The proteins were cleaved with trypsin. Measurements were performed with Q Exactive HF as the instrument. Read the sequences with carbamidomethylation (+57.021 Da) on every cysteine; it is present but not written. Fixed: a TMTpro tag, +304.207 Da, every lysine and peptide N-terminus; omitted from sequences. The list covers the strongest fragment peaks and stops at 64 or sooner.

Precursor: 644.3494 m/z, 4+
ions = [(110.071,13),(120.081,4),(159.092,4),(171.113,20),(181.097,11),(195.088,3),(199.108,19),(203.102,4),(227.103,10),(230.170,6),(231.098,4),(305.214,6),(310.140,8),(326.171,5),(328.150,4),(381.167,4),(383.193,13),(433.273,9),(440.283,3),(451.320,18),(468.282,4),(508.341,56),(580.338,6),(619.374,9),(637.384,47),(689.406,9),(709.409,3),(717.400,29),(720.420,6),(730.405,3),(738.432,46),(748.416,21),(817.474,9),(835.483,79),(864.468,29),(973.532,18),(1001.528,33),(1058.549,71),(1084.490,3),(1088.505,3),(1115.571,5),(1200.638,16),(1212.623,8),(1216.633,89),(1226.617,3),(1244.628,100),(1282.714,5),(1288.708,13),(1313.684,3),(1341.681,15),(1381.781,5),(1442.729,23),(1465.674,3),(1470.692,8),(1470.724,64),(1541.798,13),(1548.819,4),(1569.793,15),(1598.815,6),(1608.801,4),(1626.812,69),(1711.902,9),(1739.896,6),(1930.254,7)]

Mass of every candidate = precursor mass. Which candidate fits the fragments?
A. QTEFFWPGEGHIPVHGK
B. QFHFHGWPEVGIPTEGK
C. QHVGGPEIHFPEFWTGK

Answer: B

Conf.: 99%
Peaks accounted for:
y1 +K 451.320
y2 +G 508.341
y3 +E 637.384
y4 +T 738.432
y5 +P 835.483
b1 +Q 433.273
b2 +F 580.338
b3 +H 717.400
b4 +F 864.468
b5 +H 1001.528
b6 +G 1058.549
b7 +W 1244.628
b8 +P 1341.681
b9 +E 1470.724
b10 +V 1569.793
b11 +G 1626.812
b12 +I 1739.896
y3-H2O 619.374
y4-H2O 720.420
y5-H2O 817.474
b7-H2O 1226.617
b11-H2O 1608.801
a3 689.406
a5 973.532
a7 1216.633
a8 1313.684
a9 1442.729
a10 1541.798
a11 1598.815
a12 1711.902
int GI 171.113
int PT-H2O 181.097
int HG 195.088
int PT 199.108
int TE-CO 203.102
int PE 227.103
int TE 231.098
int PTE-H2O 310.140
int PEV 326.171
int PTE 328.150
int HGW 381.167
int PEVG 383.193
imm. H 110.071
imm. F 120.081
imm. W 159.092
tag ion 305.214